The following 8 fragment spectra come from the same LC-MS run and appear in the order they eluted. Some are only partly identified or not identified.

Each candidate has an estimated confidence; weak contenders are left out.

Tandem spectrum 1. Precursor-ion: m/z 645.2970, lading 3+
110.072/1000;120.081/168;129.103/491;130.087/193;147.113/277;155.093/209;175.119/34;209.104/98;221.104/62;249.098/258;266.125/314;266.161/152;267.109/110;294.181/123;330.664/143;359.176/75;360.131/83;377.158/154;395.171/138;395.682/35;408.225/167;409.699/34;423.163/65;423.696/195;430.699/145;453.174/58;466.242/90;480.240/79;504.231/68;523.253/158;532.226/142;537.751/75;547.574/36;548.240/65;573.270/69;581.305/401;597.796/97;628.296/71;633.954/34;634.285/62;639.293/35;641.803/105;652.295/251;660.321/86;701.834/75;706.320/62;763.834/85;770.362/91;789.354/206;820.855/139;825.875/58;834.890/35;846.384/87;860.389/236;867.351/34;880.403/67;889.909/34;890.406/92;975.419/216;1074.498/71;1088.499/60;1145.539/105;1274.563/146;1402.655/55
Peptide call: DMAN(+0.98)RISAFGYLEC(+57.02)SAK - low, 40%
What each peak is:
129.103: y1-H2O
147.113: y1
860.389: b8
789.354: b7
130.087: y1-NH3
120.081: imm F
430.699: b8++
1145.539: y10
537.751: y9++
1074.498: y9
573.270: y10++
504.231: b9++
639.293: parent-H2O+++

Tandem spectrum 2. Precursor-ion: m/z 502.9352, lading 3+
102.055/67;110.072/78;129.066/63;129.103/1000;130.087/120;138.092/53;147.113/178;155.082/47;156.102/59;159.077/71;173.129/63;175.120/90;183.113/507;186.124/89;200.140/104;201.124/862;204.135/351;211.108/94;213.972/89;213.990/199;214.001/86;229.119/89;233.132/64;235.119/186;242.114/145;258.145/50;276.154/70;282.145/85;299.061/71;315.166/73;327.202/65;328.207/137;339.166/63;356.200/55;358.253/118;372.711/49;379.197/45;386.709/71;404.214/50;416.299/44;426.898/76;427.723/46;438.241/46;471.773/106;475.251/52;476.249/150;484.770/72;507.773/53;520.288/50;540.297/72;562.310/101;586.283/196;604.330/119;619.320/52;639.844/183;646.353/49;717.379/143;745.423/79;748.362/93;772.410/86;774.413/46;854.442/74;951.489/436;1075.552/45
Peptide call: EVAGAKPHIT(+27.99)AAEGK - high, 90%
What each peak is:
129.103: y1-H2O
201.124: a2
951.489: y9
204.135: y2
586.283: y6-H2O
235.119: internal-PH
639.844: y13++
147.113: y1
476.249: y9++
717.379: y7
130.087: y1-NH3
604.330: y12++
200.140: internal-AK
211.108: b2-H2O
186.124: y2-H2O
229.119: b2
772.410: b8-H2O
282.145: b3-H2O
110.072: imm H
426.898: y13+++
854.442: y8
315.166: y3-H2O
540.297: y10++
386.709: b8-H2O++
102.055: a1
339.166: b4-H2O
129.066: internal-AG
507.773: b10-H2O++
475.251: y5
619.320: internal-PHIT(+27.99)AA
404.214: y4
427.723: y8++

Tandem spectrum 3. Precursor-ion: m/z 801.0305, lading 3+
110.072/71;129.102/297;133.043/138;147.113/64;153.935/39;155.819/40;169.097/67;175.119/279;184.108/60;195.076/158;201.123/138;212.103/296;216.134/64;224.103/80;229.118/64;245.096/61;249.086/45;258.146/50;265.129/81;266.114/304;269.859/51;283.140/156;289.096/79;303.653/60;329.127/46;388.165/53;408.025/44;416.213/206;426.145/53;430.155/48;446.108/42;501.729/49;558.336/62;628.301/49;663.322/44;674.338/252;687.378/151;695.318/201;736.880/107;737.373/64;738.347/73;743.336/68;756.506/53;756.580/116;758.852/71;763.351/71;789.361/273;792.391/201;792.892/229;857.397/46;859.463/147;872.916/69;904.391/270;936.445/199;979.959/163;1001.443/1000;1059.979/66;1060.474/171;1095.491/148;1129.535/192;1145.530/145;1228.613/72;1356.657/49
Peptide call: NPAC(+57.02)SGANIC(+57.02)QVKPN(+0.98)DQHFSR - very high, 98%
What each peak is:
1001.443: y8
266.114: b3-NH3
212.103: b2
175.119: y1
789.361: y6
904.391: y7
674.338: y5
936.445: y16++
1129.535: y9
979.959: y17++
195.076: b2-NH3
283.140: b3
1095.491: y19++
133.043: imm C(cam)
265.129: b3-H2O
289.096: internal-C(+57.02)Q
1228.613: y10
110.072: imm H
758.852: y12++
169.097: internal-PA
1059.979: y18++
184.108: a2
388.165: internal-NIC(+57.02)
426.145: b4-NH3
1356.657: y11
329.127: internal-PAC(+57.02)

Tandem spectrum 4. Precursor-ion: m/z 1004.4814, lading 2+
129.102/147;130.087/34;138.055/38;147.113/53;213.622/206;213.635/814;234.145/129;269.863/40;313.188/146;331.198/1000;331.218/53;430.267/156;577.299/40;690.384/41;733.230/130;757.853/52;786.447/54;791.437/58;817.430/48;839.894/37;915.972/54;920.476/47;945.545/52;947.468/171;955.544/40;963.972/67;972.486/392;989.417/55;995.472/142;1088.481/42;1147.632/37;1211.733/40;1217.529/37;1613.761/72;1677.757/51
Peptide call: N(+0.98)GSDDQDKKVETLM(+15.99)VPSK - high, 90%
What each peak is:
331.198: y3
972.486: parent-CH4SO++
430.267: y4
129.102: y1-H2O
313.188: y3-H2O
995.472: parent-H2O++
733.230: b7
234.145: y2
1613.761: b15-CH4SO
791.437: y7
989.417: b9
147.113: y1
1677.757: b15
817.430: y14++
920.476: y8
1088.481: b10
690.384: y6
955.544: y9-CH4SO
577.299: y5
1211.733: y11-CH4SO
1217.529: b11
1147.632: y10
130.087: y1-NH3

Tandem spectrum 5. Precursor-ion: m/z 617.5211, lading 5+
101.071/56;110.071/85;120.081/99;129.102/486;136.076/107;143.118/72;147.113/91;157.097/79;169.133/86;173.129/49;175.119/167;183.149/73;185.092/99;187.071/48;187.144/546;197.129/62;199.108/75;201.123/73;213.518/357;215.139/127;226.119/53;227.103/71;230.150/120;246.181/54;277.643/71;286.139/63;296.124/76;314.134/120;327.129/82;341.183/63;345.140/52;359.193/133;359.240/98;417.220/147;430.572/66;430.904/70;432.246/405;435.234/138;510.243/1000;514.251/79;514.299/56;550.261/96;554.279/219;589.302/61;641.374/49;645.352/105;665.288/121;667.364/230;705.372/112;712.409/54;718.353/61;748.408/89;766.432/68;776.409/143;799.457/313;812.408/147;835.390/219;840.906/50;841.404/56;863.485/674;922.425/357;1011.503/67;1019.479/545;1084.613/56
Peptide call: TKEPIQM(+15.99)DAEHREVLPESLPVLHNQR isolated at M+1 - high, 90%
What each peak is:
863.485: y7
432.246: y7++
667.364: y5
554.279: y4
175.119: y1
417.220: y3
359.193: b3
230.150: b2
314.134: internal-PES
645.352: y11++
110.071: imm H
296.124: internal-PES-H2O
277.643: y4++
430.904: y11+++ 13C
766.432: y6
430.572: y11+++
341.183: b3-H2O
841.404: b14++ 13C
101.071: imm Q
840.906: b14++

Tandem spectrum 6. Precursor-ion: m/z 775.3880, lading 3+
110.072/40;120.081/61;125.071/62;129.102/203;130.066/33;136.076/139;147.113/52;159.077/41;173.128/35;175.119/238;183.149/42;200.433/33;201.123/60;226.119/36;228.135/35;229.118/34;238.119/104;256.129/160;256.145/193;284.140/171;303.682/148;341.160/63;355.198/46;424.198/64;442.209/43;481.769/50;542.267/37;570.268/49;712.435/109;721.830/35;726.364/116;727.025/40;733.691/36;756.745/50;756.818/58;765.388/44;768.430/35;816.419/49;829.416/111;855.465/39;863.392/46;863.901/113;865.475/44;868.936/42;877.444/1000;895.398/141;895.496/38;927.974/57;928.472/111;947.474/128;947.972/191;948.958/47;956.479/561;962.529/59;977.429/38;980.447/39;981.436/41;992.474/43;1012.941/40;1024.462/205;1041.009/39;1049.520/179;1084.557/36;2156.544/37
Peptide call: GAPWGTPGASQEELRAPGSVAER isolated at M+1 - low, 60%
What each peak is:
877.444: y17++
956.479: y19++
175.119: y1
256.145: internal-PW-CO
947.972: y19-NH3++
1049.520: y20++
284.140: internal-PW
256.129: internal-GTP
947.474: y19-H2O++
928.472: y18++ 13C
238.119: internal-GTP-H2O
341.160: internal-PWG
927.974: y18++
570.268: b6
442.209: internal-PWGT
868.936: y17-NH3++
159.077: internal-GT
1041.009: y20-NH3++
226.119: b3

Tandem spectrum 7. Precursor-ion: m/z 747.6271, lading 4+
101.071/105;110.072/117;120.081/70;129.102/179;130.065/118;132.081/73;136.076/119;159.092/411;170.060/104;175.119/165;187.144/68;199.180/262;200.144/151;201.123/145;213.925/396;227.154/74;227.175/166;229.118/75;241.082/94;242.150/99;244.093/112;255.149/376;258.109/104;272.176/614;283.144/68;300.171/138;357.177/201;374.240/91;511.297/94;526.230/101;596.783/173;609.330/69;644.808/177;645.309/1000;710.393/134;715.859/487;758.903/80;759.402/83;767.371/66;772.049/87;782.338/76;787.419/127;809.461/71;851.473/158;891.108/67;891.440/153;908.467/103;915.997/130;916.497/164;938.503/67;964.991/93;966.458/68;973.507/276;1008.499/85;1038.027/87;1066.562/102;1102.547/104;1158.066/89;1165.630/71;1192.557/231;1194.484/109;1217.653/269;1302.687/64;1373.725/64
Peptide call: WLQDLQEEN(+0.98)ESLKAHVQEVAQHNLK - very high, 98%
What each peak is:
272.176: a2
159.092: imm W
973.507: y17++
357.177: internal-LQD
129.102: y1-H2O
916.497: y16++ 13C
851.473: y15++
300.171: b2
710.393: y6
915.997: y16++
110.072: imm H
101.071: imm Q
1102.547: y19++
1066.562: y9
526.230: b4-NH3
511.297: y4
964.991: y17-NH3++
374.240: y3
1158.066: y20-NH3++
1038.027: y18++
809.461: y7
1165.630: y10
938.503: y8
767.371: b6-NH3
1373.725: y12
1302.687: y11

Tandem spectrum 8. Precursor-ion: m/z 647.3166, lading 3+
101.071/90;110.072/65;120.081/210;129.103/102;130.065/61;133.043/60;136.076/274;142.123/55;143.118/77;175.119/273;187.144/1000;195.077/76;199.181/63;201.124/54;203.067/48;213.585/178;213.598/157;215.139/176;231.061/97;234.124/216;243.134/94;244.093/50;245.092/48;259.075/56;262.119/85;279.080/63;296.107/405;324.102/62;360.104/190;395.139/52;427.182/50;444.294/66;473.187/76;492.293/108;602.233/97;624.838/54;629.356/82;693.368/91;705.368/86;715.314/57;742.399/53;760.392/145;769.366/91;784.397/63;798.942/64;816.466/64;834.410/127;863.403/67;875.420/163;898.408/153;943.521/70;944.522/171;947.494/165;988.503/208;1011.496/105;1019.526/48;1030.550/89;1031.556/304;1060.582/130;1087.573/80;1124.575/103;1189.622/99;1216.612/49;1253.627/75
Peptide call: TLN(+0.98)DELEIIEGM(+15.99)KFDR - high, 85%
What each peak is:
187.144: a2
175.119: y1
120.081: imm F
360.104: internal-N(+0.98)DE
215.139: b2
947.494: y8-CH4SO
898.408: y7
1060.582: y9-CH4SO
834.410: y7-CH4SO
1011.496: y8
1124.575: y9
1189.622: y10-CH4SO
769.366: y6
705.368: y6-CH4SO
473.187: internal-LN(+0.98)DE
1253.627: y10
863.403: y14++
427.182: b4-H2O

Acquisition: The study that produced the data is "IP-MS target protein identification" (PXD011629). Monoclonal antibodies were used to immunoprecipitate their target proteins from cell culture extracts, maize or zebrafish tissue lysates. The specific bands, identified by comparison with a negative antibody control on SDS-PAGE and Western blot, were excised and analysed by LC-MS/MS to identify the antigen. Sample conditions: material: SDS-PAGE gel band of immunoprecipitate; treatment: immunoprecipitation with monoclonal antibody; extract: antibody pull-down, in-gel digest. The peptides come from proteins digested with trypsin. Peptides were fragmented with HCD.